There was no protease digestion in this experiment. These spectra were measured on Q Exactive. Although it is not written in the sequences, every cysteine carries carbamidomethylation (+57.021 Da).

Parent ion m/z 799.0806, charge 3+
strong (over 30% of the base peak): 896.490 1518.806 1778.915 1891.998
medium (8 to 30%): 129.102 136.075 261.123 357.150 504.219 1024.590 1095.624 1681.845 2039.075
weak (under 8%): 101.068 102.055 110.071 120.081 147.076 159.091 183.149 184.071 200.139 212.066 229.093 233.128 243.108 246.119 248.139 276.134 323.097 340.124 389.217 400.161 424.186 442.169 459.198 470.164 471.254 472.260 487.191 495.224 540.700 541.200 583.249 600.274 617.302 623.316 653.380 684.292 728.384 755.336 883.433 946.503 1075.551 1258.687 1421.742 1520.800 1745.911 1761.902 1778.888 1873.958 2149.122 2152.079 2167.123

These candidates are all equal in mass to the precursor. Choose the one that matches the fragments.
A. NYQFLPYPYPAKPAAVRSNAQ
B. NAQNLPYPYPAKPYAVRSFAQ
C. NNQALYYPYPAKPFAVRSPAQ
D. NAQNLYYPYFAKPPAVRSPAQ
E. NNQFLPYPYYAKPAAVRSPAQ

Result: E, NNQFLPYPYYAKPAAVRSPAQ. The matched b and y ions number 1 for A, 2 for B, 5 for C, 1 for D and 16 for E.

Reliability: near certain
Annotated peaks: y(1) (147.08); y(9) (896.49); y(10) (1024.59); y(11) (1095.62); y(12) (1258.69); y(13) (1421.74); y(14) (1518.81); y(16) (1778.92); y(17) (1892.00); y(17)++ (946.50); y(18) (2039.08); y(19) (2167.12); b(2) (229.09); b(3) (357.15); b(4) (504.22); b(5) (617.30); y(16)-NH3 (1761.90); y(19)-H2O (2149.12); y(19)-NH3++ (1075.55); b(2)-NH3 (212.07); b(3)-NH3 (340.12); b(4)-NH3 (487.19); b(5)-NH3 (600.27); int(AK) (200.14); int(PY-CO) (233.13); int(NQ) (243.11); int(QF-CO) (248.14); int(PY) (261.12); int(QF) (276.13); int(QFL) (389.22); int(YPY) (424.19); int(PYYA) (495.22); int(PYYAK) (623.32); int(PYPYYA) (755.34); Imm-F (120.08); Imm-Y (136.08)